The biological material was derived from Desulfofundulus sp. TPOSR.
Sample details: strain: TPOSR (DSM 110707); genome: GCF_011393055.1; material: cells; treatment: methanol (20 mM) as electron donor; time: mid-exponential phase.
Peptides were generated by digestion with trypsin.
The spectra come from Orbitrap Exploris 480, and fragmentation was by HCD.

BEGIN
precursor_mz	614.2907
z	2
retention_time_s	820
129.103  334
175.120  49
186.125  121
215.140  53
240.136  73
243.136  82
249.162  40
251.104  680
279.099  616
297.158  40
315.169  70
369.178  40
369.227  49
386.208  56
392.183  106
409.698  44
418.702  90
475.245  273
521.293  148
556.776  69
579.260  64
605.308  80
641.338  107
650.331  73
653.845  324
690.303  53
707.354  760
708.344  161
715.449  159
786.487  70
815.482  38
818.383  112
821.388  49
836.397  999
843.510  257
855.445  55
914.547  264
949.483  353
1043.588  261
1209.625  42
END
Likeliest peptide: DYIEGESMRK
Probability: 99%
Modifications: none | Elemental formula: C51H82N14O19S | Calculated mass: 1226.5601 Da | Matched intensity: 66% | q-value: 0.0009
Peaks accounted for:
ion	m/z
y4	521.293
y5	650.331
y6	707.354
y7	836.397
y7++	418.702
y8	949.483
y8++	475.245
y9++	556.776
b2	279.099
b3	392.183
y1-H2O	129.103
y7-H2O	818.383
y7-H2O++	409.698
a2	251.104
int. IE-CO	215.140
int. IE	243.136